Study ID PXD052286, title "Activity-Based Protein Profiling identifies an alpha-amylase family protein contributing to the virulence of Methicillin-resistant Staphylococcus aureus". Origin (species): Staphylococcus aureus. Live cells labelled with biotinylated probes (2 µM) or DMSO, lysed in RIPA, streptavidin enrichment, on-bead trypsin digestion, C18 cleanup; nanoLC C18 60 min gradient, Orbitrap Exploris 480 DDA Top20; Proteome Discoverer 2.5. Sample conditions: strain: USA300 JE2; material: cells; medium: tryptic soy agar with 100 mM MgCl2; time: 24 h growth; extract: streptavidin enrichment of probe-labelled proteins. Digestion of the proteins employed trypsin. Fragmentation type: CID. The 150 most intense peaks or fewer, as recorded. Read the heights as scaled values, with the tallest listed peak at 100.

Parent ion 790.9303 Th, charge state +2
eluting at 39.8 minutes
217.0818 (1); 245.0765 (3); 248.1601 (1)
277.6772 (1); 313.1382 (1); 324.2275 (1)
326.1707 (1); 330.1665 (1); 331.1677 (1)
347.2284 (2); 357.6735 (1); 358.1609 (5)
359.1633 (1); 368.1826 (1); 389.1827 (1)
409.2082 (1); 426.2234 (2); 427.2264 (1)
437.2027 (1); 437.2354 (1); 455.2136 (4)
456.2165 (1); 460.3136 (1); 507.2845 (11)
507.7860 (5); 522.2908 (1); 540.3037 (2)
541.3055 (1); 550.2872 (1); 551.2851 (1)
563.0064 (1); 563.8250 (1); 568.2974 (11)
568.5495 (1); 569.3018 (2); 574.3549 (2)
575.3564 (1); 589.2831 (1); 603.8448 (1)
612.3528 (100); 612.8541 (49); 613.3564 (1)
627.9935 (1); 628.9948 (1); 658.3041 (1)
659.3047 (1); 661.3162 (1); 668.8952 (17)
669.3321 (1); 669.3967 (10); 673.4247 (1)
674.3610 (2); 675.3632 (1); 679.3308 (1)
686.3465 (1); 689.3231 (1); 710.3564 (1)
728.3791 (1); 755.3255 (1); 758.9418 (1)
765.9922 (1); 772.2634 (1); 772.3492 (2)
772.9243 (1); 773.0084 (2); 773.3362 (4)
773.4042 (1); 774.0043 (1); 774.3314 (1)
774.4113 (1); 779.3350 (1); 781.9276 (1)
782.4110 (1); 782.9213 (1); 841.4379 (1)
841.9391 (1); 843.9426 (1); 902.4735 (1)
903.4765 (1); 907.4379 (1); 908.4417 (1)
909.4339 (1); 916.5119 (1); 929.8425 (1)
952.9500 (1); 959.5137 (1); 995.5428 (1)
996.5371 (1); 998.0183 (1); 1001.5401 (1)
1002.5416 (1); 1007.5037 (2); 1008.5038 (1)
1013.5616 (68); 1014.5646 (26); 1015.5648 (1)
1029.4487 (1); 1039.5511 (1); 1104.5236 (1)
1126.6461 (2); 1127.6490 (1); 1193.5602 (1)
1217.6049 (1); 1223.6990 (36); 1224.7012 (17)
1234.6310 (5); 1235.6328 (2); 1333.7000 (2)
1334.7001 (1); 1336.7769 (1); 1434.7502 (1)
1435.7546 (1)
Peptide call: DELPLPENVNIVTK
Est. probability: 0.99
Next best: none in contention
Chemical formula: C70H117N17O24
Calculated monoisotopic mass: 1579.8457 Da
Precursor mass error: +0.2 ppm
Source protein: Uncharacterized protein SAV0968 (SAV0968, Q99VC2)
Residues: 210-223
Protein's organism: Staphylococcus aureus
Observed mass: 1579.846 Da
Order taken from the database: D1-E2, E7-N8
Annotated peaks:
248.1601: y2
347.2284: y3
460.3136: y4
574.3549: y5
673.4247: y6
916.5119: y8
1013.5616: y9
507.2845: y9^2+
1126.6461: y10
563.8250: y10^2+
1223.6990: y11
612.3528: y11^2+
1336.7769: y12
668.8952: y12^2+
245.0765: b2
358.1609: b3
455.2136: b4
568.2974: b5
908.4417: b8
1007.5037: b9
1234.6310: b11
1333.7000: b12
1434.7502: b13
995.5428: y9-H2O
996.5371: y9-NH3
603.8448: y11-NH3^2+
437.2027: b4-H2O
550.2872: b5-H2O
1104.5236: b10-NH3
1217.6049: b11-NH3
217.0818: a2
330.1665: a3
540.3037: a5
781.9276: parent-H2O^2+
782.4110: parent-NH3^2+
324.2275: internal LPL
551.2851: internal PLPEN
359.1633: b3 isotope
456.2165: b4 isotope
507.7860: y9^2+ isotope
541.3055: a5 isotope
569.3018: b5 isotope
575.3564: y5 isotope
612.8541: y11^2+ isotope
613.3564: y11^2+ 2nd isotope
669.3967: y12^2+ isotope
1008.5038: b9 isotope
1014.5646: y9 isotope
1015.5648: y9 2nd isotope
1127.6490: y10 isotope
1224.7012: y11 isotope
1235.6328: b11 isotope
1334.7001: b12 isotope
1435.7546: b13 isotope